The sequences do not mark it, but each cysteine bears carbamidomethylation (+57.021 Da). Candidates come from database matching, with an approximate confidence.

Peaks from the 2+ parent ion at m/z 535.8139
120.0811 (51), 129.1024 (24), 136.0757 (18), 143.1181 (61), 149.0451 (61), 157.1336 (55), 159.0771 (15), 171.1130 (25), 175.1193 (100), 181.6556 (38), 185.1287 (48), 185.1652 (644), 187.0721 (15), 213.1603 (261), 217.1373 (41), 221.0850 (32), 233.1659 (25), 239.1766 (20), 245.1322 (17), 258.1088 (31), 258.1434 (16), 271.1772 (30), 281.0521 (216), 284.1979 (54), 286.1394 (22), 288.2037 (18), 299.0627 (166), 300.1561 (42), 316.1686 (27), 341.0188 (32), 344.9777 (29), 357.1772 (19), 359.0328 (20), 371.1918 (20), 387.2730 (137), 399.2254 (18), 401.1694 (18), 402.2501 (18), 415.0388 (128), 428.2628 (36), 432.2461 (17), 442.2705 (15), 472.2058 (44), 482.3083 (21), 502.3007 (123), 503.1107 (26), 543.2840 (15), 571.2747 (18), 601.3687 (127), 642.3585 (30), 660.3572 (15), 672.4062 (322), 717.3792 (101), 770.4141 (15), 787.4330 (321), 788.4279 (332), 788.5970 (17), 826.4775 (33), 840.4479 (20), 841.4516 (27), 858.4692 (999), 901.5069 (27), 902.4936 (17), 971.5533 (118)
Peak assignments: y1 175.12 | y2 288.20 | y3 387.27 | y4 502.30 | y5 601.37 | y6 672.41 | y7 787.43 | y8 858.47 | y9 971.55 | b2 213.16 | b3 284.20 | b4 399.23 | y2-NH3 271.18 | y7-NH3 770.41 | y8-NH3 841.45 | a2 185.17 | int(LA-CO) 157.13 | int(AD-CO) 159.08 | int(LA) 185.13 | int(AD) 187.07 | int(ADA) 258.11 | int(DAV) 286.14 | int(LAD) 300.16 | int(ADAV) 357.18 | int(LADA) 371.19 | int(DAVD) 401.17
Call: VLADAVDVLR [secure]
Modifications: none
Intensity explained: 66%
Backbone bonds with an ion: 9 of 9
Protein match: Conserved protein (Rv2327, P71885)
Species: Mycobacterium tuberculosis
Precursor neutral mass: 1069.613 Da
Order not fixed by the main ion series: none
Likely also present: GLIAGLDDAVK, charge 2, m/z 536.31; its peaks: b2 171.11 | y4 432.25 | y6 660.36 | y7 717.38 | y9 901.51

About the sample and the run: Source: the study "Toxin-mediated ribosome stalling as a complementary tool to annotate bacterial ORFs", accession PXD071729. Species: Mycobacterium tuberculosis H37Rv. enzyme=trypsin. The experiment used Orbitrap Eclipse as its mass spectrometer.